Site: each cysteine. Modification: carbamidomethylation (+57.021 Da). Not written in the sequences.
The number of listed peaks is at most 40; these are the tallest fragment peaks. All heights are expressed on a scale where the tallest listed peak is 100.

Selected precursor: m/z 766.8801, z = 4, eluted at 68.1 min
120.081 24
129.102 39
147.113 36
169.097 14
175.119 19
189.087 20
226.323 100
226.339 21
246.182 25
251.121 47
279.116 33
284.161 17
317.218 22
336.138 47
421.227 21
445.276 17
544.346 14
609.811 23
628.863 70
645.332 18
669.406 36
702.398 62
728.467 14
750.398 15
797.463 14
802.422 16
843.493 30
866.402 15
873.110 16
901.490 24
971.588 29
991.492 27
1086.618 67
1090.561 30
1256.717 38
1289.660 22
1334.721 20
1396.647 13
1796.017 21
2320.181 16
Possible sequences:
- STLM[Oxidation]DTLFNTKFEGEPTTHTQPGVQLR, probability 0.60
Neutral mass: 3063.491 Da
Annotation: {"120.08": "Imm-F", "175.12": "y1", "189.09": "b2", "284.16": "b3-H2O", "669.41": "y6", "797.46": "y7", "1334.72": "y12"}

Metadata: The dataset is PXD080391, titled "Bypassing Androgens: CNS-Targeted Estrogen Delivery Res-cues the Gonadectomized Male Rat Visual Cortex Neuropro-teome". The analysed material came from Rattus norvegicus. Sample conditions: strain: Brown Norway; material: visual cortex; treatment: orchiectomy. Digest: trypsin. Tandem mass spectra were obtained on Orbitrap Exploris 480.